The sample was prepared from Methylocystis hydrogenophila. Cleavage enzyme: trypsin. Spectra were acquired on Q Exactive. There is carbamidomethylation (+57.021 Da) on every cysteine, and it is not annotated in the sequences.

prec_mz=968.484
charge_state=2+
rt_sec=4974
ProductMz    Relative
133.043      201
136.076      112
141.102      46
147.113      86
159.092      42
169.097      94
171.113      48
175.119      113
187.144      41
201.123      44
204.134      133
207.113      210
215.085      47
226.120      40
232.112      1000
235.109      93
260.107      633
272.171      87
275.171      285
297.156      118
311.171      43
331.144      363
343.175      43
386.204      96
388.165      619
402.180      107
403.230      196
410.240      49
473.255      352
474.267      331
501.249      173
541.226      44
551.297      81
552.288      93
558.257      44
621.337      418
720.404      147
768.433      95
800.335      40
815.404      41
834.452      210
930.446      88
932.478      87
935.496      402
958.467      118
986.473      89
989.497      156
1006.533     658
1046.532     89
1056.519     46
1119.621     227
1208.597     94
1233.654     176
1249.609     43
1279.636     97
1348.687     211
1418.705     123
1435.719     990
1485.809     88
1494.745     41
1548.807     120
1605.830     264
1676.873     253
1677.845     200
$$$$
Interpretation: CVAGISDNLATNVFAQAGK
ID confidence: secure, 99%
Modified residues: only the fixed ones | Calculated monoisotopic mass: 1934.9520 Da | Matched intensity: 76% | Cleavages seen: 17 of 18 | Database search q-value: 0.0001 | Measured neutral mass: 1934.953 Da
Matched peaks:
133.043: a1
147.113: y1
171.113: VA internal
201.123: IS internal
204.134: y2
232.112: a2
260.107: b2
275.171: y3
331.144: b3
386.204: y4-NH3
388.165: b4
403.230: y4
473.255: a5
474.267: y5
501.249: b5
621.337: y6
720.404: y7
834.452: y8
935.496: y9
989.497: y10-NH3
1006.533: y10
1119.621: y11
1233.654: y12
1348.687: y13
1418.705: y14-NH3
1435.719: y14
1548.807: y15
1605.830: y16
1676.873: y17